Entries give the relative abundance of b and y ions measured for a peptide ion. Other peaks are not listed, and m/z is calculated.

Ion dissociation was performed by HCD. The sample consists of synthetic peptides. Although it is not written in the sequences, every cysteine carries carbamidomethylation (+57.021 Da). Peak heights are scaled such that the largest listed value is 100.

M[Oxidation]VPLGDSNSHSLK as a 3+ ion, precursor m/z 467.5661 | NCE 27
147.113 8 y1
247.111 19 b2
260.197 2 y2
347.229 4 y3
386.701 4 y7++
472.725 8 y9++
484.288 2 y4
529.267 12 y10++
571.320 3 y5
577.794 100 y11++
627.328 3 y12++
685.363 2 y6
772.395 7 y7
887.422 3 y8
944.443 33 y9
1057.527 10 y10

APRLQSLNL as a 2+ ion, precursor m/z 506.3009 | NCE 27
132.102 15 y1
169.097 1 b2
246.145 53 y2
283.674 1 b5++
325.198 4 b3
327.190 8 b6++
359.229 2 y3
383.732 10 b7++
438.282 4 b4
440.754 36 b8++
446.261 2 y4
470.782 2 y8++
566.341 29 b5
653.373 32 b6
766.457 100 b7
843.505 2 y7
880.500 36 b8

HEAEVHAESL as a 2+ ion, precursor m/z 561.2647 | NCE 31
110.071 73 immonium H
132.102 5 y1
219.134 19 y2
267.109 35 b2
352.162 100 b6++
387.680 47 b7++
452.201 48 b8++
467.188 19 b4
495.717 13 b9++
556.273 7 y5
566.257 41 b5
703.316 12 b6
855.421 13 y8
984.463 12 y9

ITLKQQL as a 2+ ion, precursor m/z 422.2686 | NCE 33
132.102 33 y1
215.139 80 b2
260.160 12 y2
365.727 3 y6++
388.219 45 y3
456.318 5 b4
516.314 100 y4
584.377 21 b5
629.398 73 y5
712.435 17 b6
730.446 80 y6